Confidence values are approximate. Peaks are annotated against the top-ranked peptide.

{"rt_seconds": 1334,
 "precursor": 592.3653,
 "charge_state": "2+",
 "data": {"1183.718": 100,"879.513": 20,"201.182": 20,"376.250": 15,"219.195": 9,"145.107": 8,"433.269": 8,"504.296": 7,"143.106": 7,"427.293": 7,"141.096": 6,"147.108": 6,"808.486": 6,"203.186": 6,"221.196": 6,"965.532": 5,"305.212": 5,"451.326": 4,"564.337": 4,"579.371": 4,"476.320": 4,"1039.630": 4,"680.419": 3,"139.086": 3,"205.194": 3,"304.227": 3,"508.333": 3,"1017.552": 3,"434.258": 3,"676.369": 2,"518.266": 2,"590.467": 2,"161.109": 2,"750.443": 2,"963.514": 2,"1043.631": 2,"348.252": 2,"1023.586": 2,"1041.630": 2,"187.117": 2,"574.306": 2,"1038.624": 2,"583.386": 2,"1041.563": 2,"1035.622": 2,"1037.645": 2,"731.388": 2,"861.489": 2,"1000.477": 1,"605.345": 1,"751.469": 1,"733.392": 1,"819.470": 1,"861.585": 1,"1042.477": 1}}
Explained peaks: y1+ 451.326, y2+ 508.333, y3+ 579.371, y4+ 680.419, y5+ 751.469, y6+ 808.486, b1+ 376.250, b2+ 433.269, b4+ 605.345, a1+ 348.252, a3+ 476.320, precursor+ 1183.718, whole tag 305.212
ID: [+304.2054]-AGATAGK[+304.2054] (near certain)
Molecular formula: C37[13C]14H90N14[15N]2O15
Calculated monoisotopic mass: 1182.7182 Da
Matched intensity: 47%
Bonds covered: 6 of 6
Taxon: Homo sapiens
Precursor neutral mass: 1182.716 Da
Residues whose order the peaks leave open: none

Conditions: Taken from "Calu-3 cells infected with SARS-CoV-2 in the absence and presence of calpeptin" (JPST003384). Taxonomy: Homo sapiens. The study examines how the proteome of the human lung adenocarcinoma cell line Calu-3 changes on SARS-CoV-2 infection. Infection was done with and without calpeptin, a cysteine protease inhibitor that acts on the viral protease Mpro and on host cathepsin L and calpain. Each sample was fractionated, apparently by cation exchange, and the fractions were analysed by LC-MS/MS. Sample conditions: strain: Calu-3; material: cells. Proteins were proteolysed with trypsin. The peptides were measured on TripleTOF 5600.